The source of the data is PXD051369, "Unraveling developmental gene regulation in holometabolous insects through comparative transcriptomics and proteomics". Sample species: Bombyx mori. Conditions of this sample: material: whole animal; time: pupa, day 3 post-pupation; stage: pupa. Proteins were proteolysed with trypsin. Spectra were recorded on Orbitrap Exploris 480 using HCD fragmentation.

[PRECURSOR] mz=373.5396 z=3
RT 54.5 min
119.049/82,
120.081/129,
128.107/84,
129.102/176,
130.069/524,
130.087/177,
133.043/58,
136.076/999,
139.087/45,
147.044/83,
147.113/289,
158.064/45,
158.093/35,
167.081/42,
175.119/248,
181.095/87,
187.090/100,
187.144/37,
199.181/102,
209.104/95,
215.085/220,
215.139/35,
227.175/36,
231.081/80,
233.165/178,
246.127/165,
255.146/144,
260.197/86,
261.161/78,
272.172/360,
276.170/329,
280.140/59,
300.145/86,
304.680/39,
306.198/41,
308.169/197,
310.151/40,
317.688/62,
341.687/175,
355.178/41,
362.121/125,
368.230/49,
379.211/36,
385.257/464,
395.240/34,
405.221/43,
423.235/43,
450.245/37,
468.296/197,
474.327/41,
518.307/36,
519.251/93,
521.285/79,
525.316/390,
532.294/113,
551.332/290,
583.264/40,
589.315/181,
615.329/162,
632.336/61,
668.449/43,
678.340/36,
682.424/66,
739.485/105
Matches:
1. YC(cam)LAHTIIK [99%]
Modifications: carbamidomethylation on C2
Molecular formula: C51H83N13O13S
Precursor error: +1.4 ppm
Bond coverage: 6 of 8
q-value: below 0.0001
Neutral mass: 1117.597 Da
Residues whose order the peaks leave open: Y1-L3
Peak identities:
* 129.102 = y1-H2O
* 130.087 = y1-NH3
* 133.043 = immonium C(cam)
* 136.076 = immonium Y
* 147.113 = y1
* 187.144 = y3^2
* 260.197 = y2
* 306.198 = y5^2
* 310.151 = int. AHT
* 423.235 = int. LAHT
* 474.327 = y4
* 682.424 = y6